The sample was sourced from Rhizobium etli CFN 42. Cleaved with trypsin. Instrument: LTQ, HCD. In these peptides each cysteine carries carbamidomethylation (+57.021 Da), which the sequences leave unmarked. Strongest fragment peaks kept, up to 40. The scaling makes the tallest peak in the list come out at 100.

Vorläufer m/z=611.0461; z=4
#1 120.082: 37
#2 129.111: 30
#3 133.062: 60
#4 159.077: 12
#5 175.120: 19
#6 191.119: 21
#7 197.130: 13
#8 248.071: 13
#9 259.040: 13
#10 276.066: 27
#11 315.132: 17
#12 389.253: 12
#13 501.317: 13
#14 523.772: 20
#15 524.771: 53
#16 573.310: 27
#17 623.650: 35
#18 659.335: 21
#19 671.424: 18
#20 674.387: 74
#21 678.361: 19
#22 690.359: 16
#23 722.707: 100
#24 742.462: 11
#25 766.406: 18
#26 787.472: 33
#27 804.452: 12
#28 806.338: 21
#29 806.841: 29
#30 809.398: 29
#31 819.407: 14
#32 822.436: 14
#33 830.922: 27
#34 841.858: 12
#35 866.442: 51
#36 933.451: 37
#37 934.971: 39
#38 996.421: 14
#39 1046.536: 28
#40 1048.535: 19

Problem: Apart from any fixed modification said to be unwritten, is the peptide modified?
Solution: Nope.

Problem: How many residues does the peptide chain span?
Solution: Length: 21 residues.

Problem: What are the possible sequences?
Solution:
1) DCPTVHAETLGDAIDRWDITR - 0.99

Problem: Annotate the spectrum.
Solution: 722.707 [y19+++] | 866.442 [y15++] | 934.971 [y16++] | 623.650 [y16+++] | 573.310 [y9++] | 276.066 [b2] | 830.922 [y14++] | 659.335 [y11++] | 175.120 [y1] | 766.406 [y13++] | 690.359 [y5] | 248.071 [a2] | 389.253 [y3]